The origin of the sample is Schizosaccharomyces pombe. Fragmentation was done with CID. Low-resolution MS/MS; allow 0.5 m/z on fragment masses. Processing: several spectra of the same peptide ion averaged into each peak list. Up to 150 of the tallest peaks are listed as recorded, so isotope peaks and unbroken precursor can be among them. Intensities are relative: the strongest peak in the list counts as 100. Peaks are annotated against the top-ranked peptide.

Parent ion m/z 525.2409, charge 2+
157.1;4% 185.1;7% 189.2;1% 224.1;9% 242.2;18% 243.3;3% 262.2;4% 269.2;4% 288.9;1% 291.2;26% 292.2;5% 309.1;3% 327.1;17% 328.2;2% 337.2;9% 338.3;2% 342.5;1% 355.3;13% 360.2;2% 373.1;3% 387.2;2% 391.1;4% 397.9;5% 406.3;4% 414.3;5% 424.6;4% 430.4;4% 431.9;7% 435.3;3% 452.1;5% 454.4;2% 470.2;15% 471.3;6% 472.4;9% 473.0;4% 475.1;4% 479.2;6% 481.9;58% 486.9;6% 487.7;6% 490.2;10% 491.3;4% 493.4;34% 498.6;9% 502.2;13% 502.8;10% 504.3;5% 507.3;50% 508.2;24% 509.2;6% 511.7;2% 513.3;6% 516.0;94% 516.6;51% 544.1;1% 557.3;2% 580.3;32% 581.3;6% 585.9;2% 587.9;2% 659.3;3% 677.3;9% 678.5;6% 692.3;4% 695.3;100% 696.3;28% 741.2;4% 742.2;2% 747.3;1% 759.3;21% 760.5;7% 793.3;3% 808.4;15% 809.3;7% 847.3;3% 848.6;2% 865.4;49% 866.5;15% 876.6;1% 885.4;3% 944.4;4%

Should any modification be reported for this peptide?
None to report.

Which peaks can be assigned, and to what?
mz,ion
291.2,y3 +SGK
406.3,y4 +D
493.4,y5 +S
580.3,y6 +S
695.3,y7 +D
808.4,y8 +L
865.4,y9 +G
481.9,y10++ +P
185.1,b2 +SP
242.2,b3 +G
355.3,b4 +L
470.2,b5 +D
557.3,b6 +S
759.3,b8 +SD
677.3,y7-H2O
944.4,y10-H2O
224.1,b3-H2O
337.2,b4-H2O
885.4,b10-H2O
157.1,a2
516.0,parent-H2O++
471.3,b5 isotope
581.3,y6 isotope
696.3,y7 isotope
809.3,y8 isotope
866.5,y9 isotope

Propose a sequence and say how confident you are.
1) SPGLDSSDSGK (prob. 99%)